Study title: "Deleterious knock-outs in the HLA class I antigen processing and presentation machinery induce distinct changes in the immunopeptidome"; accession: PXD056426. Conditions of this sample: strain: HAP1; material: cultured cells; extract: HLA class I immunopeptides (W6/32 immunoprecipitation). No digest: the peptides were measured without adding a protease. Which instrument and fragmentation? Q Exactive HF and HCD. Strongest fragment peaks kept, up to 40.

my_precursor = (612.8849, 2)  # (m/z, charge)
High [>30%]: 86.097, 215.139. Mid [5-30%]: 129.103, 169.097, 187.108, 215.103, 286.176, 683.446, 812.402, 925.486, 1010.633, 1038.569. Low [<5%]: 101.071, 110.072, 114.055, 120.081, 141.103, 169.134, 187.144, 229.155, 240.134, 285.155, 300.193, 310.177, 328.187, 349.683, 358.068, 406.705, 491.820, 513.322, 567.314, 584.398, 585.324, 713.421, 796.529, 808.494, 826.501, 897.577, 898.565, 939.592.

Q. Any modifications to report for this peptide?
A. Yes, specifically acetylation on the N-terminus.

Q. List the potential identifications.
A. [Acetyl]-ATLKEKLIAPV
Confidence: 99%

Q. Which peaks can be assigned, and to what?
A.
- imm L/I, 86.097
- b1, 114.055
- int(AP-CO), 141.103
- int(AP), 169.097
- a2, 187.108
- b2, 215.103
- y2, 215.139
- y3, 286.176
- a3, 300.193
- b3-H2O, 310.177
- b3, 328.187
- b5-H2O, 567.314
- b5, 585.324
- b6, 713.421
- b7-H2O, 808.494
- b7, 826.501
- y8, 897.577
- b8, 939.592
- b9, 1010.633

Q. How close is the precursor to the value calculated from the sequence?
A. Theoretical m/z 612.8817; mass error +5.2 ppm.

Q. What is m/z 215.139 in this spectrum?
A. m/z 215.139 is y2: the last 2 residues (PV), charge 1+.